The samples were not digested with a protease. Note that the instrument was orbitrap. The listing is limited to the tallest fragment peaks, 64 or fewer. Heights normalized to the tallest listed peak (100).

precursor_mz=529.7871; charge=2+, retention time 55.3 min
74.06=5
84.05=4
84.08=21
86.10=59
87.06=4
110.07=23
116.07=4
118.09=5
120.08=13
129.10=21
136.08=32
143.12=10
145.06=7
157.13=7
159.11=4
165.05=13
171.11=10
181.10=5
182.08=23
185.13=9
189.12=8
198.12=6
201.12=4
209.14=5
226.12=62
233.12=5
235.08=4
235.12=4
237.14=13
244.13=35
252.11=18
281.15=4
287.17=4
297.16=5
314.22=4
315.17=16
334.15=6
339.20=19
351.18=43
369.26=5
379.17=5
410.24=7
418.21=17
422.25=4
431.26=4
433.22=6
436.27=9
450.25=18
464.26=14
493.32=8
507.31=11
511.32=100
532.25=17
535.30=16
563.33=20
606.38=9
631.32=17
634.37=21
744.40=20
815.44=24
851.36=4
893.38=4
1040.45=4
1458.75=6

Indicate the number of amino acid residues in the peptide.
Residues: 10.

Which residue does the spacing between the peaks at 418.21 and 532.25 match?
Gap of 114.04 observed, consistent with residue mass 114.04 for asparagine (N).

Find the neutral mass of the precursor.
Using (m/z − 1.00728) × 2, the mass is 1057.560 Da.

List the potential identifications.
- GSVALVNHVY: 99%

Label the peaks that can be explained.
{"86.10": "imm(L/I)", "87.06": "imm(N)", "110.07": "imm(H)", "136.08": "imm(Y)", "143.12": "VA-CO internal", "145.06": "b2", "157.13": "AL-CO internal", "171.11": "VA internal", "182.08": "y1", "185.13": "AL internal", "209.14": "HV-CO internal", "226.12": "b3-H2O", "237.14": "HV internal", "244.13": "b3", "252.11": "NH internal", "281.15": "y2", "287.17": "a4", "297.16": "b4-H2O", "315.17": "b4", "351.18": "VNH internal", "410.24": "b5-H2O", "418.21": "y3", "450.25": "VNHV internal", "464.26": "LVNH internal", "532.25": "y4", "631.32": "y5", "744.40": "y6", "815.44": "y7"}

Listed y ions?
y1, y2, y3, y4, y5, y6 and y7.

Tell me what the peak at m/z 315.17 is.
It is b4 at m/z 315.17: the first 4 residues (GSVA), charge 1+.

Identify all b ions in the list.
b2, b3 and b4.